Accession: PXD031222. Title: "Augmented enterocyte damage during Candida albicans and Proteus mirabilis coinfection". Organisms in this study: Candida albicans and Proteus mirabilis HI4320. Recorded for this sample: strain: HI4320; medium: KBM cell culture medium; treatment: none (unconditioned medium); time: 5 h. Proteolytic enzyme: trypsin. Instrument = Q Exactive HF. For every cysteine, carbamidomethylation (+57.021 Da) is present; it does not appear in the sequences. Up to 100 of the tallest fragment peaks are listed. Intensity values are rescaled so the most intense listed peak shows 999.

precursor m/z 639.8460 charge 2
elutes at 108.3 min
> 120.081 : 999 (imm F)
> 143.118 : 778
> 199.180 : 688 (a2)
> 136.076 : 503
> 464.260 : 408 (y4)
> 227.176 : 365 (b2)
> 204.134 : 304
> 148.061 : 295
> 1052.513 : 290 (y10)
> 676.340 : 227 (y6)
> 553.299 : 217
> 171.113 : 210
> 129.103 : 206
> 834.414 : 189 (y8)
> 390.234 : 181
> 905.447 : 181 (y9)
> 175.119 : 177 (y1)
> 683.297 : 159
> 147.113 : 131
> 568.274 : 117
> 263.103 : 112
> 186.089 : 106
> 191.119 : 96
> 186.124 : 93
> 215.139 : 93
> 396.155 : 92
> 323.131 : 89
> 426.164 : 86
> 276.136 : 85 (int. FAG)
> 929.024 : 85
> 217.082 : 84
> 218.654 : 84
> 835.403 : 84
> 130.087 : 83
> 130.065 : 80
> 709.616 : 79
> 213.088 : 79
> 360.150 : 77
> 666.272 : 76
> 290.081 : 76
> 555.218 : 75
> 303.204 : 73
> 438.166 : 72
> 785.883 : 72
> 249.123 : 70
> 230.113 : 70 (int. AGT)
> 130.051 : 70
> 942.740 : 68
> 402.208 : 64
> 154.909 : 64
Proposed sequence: IIFAGTPDFAAR
ID confidence: very high
Could also be: -
Modified residues: none
Formula: C60H91N15O16
Calculated mass: 1277.6768 Da
Bond coverage: 6 of 11
Observed mass: 1277.677 Da
Residues the ladder does not order: G5-T6, P7-D8, F9-A11